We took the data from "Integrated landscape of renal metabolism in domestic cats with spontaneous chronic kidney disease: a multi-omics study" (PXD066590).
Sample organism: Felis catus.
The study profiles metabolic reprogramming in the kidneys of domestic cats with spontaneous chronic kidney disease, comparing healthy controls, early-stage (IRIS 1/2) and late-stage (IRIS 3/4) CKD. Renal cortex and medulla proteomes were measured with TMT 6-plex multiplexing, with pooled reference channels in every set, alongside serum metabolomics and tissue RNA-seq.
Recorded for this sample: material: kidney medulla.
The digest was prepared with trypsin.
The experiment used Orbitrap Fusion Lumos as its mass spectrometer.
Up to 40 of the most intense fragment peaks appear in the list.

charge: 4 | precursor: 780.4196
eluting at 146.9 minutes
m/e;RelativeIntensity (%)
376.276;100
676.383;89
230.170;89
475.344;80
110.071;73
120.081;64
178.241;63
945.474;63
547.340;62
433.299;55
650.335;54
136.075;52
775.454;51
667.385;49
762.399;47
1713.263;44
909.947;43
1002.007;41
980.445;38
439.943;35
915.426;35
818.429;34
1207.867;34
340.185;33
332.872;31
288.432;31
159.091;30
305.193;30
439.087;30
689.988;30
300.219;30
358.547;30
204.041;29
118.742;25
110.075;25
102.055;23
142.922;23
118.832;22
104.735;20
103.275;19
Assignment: SGFEPASLK[TMT6plex]EEVGEEAIVELVENGK[TMT6plex] (90%)
Modifications: a TMT 6/10/11-plex tag on K9 and a TMT 6/10/11-plex tag on K25
Elemental formula: C132[13C]8H226N30[15N]2O47
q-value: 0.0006
Protein: Myosin-9 (MYH9, A0ABI7YXZ1)
Species: Felis catus
Measured neutral mass: 3117.649 Da
Order not fixed by the main ion series: S1-E15, V18-L20
Fragment assignments:
imm(E)	102.055
imm(F)	120.081
cleaved tag	230.170
y1	376.276
y2	433.299
y3	547.340
y4	676.383
y5	775.454
b15^2	909.947
b16^2	945.474
b17^2	1002.007